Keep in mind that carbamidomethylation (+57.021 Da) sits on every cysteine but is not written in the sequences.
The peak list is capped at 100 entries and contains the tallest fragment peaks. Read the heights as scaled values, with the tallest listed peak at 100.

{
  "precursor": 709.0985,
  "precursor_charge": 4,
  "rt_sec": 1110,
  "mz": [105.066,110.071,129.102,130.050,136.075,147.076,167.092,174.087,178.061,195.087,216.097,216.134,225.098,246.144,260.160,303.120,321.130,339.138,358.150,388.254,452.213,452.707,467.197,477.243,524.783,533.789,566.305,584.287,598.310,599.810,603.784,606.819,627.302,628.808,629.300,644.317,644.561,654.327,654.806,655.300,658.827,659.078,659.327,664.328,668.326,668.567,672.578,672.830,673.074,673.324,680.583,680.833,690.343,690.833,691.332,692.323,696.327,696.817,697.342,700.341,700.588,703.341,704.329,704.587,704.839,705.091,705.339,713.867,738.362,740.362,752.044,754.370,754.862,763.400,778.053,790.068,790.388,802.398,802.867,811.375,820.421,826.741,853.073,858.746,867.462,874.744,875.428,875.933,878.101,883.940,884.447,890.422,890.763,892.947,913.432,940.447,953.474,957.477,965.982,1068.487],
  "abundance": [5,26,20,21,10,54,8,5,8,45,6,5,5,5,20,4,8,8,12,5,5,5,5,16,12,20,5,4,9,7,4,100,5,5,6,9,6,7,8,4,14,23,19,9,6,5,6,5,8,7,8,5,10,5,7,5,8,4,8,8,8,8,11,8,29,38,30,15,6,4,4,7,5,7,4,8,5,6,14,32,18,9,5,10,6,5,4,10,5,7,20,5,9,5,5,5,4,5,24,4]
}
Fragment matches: 147.076: y1 +Q; 260.160: y2 +L; 388.254: y3 +K; 606.819: y10++; 664.328: y11++ +D; 713.867: y12++ +V; 763.400: y13++ +V; 820.421: y14++ +N; 884.447: y15++ +Q; 965.982: y16++ +Y; 644.317: y16+++; 878.101: y22+++; 658.827: y22++++; 680.583: y23++++ +S; 339.138: b3 +NSH; 467.197: b4 +Q; 452.213: b8++; 704.329: b12++; 811.375: b14++ +VD; 858.746: b22+++; 130.050: y1-NH3; 940.447: y8-NH3; 598.310: y10-NH3++; 875.933: y15-NH3++; 321.130: b3-H2O; 225.098: b4-H2O++; 691.332: b6-H2O; 802.867: b14-NH3++; 174.087: a2; 704.587: prec-H2O++++; 704.839: prec-NH3++++; 167.092: int(GH-CO); 195.087: int(GH); 216.134: int(SK); 358.150: int(GHY); 110.071: H immonium; 136.075: Y immonium; 659.078: y22++++ isotope; 659.327: y22++++ 2nd isotope; 680.833: y23++++ isotope; 705.091: prec-NH3++++ isotope; 705.339: prec-NH3++++ 2nd isotope
Peptide call: NSHQNKGHYQNVVDVREEHSSKLQ
Confidence in the match: almost certain
Mass error: -0.1 ppm
Bond coverage: 14 of 23
Protein match: Semenogelin-2 (SEMG2, Q02383)
Location: 212-235
Protein's organism: Homo sapiens
Neutral mass: 2832.365 Da
Stretches of unproven order: N5-H8, V15-S21

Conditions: Sample source (organism): Homo sapiens. The sample: material: ejaculated spermatozoa. The experiment used HCD for fragmentation.